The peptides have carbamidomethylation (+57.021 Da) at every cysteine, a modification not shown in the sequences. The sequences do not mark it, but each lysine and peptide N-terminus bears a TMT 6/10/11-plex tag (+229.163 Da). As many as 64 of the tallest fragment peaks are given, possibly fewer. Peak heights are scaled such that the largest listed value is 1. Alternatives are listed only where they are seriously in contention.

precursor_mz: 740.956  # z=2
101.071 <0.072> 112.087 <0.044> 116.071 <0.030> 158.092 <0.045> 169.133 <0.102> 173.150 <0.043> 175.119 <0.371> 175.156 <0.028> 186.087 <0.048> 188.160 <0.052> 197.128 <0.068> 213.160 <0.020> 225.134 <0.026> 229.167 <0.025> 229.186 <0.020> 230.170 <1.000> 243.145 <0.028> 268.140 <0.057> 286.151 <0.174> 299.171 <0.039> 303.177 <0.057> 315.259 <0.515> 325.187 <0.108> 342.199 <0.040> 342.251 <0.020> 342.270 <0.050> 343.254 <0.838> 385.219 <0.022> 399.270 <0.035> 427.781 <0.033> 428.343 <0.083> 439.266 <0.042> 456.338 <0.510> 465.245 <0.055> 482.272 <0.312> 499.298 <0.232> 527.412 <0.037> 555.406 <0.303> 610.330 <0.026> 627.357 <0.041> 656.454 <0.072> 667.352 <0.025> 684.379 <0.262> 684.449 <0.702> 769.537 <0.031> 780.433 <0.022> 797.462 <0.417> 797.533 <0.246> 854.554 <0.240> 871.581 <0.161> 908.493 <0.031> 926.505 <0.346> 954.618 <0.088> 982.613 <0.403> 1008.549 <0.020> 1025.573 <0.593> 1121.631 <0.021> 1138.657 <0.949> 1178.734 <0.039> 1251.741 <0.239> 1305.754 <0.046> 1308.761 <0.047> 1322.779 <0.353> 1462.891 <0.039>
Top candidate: IIVEIGQPVQR
How sure: high, 99%
Lower-ranked matches: n/a
PTMs: only the fixed ones
Calculated mass: 1479.8976 Da
Share of listed intensity explained: 87%
Bond coverage: 9 of 10
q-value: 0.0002
Measured neutral mass: 1479.897 Da
Order not fixed by the main ion series: P8-V9
Fragment ions:
| m/z | ion |
|---|---|
| 101.071 | imm. Q |
| 112.087 | imm. R-NH3 |
| 158.092 | y(1)-NH3 |
| 169.133 | int PV-CO |
| 175.119 | y(1) |
| 186.087 | int GQ |
| 197.128 | int PV |
| 213.160 | int IV |
| 230.170 | whole tag |
| 286.151 | y(2)-NH3 |
| 299.171 | int IGQ |
| 303.177 | y(2) |
| 315.259 | a(1) |
| 325.187 | int QPV |
| 343.254 | b(1) |
| 385.219 | y(3)-NH3 |
| 428.343 | a(2) |
| 456.338 | b(2) |
| 482.272 | y(4)-NH3 |
| 499.298 | y(4) |
| 527.412 | a(3) |
| 555.406 | b(3) |
| 610.330 | y(5)-NH3 |
| 627.357 | y(5) |
| 656.454 | a(4) |
| 667.352 | y(6)-NH3 |
| 684.379 | y(6) |
| 684.449 | b(4) |
| 769.537 | a(5) |
| 780.433 | y(7)-NH3 |
| 797.462 | y(7) |
| 797.533 | b(5) |
| 854.554 | b(6) |
| 908.493 | y(8)-H2O |
| 926.505 | y(8) |
| 954.618 | a(7) |
| 982.613 | b(7) |
| 1008.549 | y(9)-NH3 |
| 1025.573 | y(9) |
| 1121.631 | y(10)-NH3 |
| 1138.657 | y(10) |
| 1178.734 | b(9) |

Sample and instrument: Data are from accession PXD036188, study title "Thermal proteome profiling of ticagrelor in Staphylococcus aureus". The sample was obtained from Staphylococcus aureus. Cells or lysate treated with ticagrelor doses, heated across a temperature range; soluble protein collected, processed by modified SP3, trypsin-digested, TMT-labelled, analysed by shotgun LC-MS/MS on a Q Exactive Orbitrap. The sample: tmt mix: ticagrelor doses and temperatures (2D thermal proteome profiling). The protease here was trypsin. Instrument used: Q Exactive.